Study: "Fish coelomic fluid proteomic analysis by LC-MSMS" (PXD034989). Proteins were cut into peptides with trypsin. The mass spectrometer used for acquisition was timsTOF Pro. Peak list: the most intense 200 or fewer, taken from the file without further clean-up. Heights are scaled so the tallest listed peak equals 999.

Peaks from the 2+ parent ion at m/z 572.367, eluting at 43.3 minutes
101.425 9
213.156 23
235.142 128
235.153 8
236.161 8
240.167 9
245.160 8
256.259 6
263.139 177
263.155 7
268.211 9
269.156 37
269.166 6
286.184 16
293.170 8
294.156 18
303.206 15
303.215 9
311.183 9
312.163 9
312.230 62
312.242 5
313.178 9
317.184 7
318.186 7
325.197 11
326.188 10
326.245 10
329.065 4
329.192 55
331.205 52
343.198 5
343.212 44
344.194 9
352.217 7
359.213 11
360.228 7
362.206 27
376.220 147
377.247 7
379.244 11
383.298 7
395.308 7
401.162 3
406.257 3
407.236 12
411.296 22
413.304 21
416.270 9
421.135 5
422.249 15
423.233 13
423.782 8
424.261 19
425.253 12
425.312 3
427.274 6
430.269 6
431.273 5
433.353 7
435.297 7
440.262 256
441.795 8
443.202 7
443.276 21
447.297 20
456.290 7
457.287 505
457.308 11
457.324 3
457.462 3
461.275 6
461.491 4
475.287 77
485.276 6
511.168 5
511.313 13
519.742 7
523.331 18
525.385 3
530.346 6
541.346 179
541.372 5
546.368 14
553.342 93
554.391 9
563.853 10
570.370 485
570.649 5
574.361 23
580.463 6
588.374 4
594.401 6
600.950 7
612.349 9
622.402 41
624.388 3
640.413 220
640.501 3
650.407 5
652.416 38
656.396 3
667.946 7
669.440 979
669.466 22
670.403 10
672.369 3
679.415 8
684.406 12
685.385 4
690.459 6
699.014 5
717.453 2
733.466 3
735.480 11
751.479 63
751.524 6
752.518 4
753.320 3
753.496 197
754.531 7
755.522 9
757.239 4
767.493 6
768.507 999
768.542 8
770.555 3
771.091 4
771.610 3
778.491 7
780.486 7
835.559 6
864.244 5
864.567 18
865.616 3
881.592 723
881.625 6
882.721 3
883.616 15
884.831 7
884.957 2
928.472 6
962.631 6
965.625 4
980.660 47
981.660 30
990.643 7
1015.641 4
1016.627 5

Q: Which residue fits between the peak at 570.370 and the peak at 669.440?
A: Gap 99.070: valine (V), residue mass 99.068.

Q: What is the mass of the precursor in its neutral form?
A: 1142.719 Da; that is (m/z − 1.00728) times 2.

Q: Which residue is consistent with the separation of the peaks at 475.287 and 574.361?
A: That is a gap of 99.074, so it matches valine (V) (residue mass 99.068).

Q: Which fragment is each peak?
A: 235.142 (a2), 263.139 (b2), 286.184 (y2-17), 303.215 (y2), 311.183 (internal-PGR), 312.230 (internal-VIV), 376.220 (b3), 411.296 (internal-VIVV), 425.312 (internal-IVVI), 440.262 (y4-17), 447.297 (a4), 457.287 (y4), 475.287 (b4), 553.342 (y5-17), 563.853 (p-17(2+)), 570.370 (y5), 574.361 (b5), 652.416 (y6-17), 669.440 (y6), 751.479 (y7-17), 768.507 (y7), 864.567 (y8-17), 881.592 (y8), 980.660 (y9), 981.660 (y9 iso1)

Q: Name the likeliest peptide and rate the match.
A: YVIVVIPGRK
How sure: secure

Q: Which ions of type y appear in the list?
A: y2, y4, y5, y6, y7, y8 and y9.